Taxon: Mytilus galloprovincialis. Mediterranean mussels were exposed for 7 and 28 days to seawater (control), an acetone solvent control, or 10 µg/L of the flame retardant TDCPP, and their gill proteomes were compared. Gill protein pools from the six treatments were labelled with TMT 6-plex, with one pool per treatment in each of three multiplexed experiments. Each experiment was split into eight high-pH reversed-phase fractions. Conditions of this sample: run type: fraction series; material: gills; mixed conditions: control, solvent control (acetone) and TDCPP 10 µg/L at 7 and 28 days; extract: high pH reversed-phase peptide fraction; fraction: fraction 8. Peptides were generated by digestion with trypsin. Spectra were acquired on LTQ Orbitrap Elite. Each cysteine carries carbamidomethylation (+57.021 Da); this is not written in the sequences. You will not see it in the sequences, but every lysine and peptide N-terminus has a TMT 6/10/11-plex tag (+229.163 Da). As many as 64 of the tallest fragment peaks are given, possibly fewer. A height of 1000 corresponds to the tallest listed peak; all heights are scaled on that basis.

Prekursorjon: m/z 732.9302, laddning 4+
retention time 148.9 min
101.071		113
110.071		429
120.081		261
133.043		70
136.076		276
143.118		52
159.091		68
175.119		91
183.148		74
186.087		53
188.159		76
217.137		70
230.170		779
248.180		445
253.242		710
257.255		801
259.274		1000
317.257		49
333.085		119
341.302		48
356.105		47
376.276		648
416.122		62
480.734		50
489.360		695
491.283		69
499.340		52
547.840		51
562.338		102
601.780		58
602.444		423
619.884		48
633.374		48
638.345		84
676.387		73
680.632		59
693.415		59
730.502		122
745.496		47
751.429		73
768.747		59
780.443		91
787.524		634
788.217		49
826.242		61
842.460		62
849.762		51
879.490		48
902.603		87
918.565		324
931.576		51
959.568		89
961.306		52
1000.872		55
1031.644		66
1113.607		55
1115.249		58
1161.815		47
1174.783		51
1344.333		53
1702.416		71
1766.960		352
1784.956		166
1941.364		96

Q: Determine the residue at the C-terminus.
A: It is lysine (K).

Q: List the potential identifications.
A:
1) KTTLHGAAICGDTILMGQLLK (99%)

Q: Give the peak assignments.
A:
- 101.07: imm Q
- 110.07: imm H
- 133.04: imm C(cam)
- 230.17: tag ion
- 333.09: CGD internal
- 376.28: y1
- 489.36: y2
- 602.44: y3
- 619.88: b8++
- 730.50: y4
- 787.52: y5
- 842.46: b12++
- 902.60: b4
- 918.57: y6
- 1031.64: y7
- 1766.96: b13-H2O
- 1784.96: b13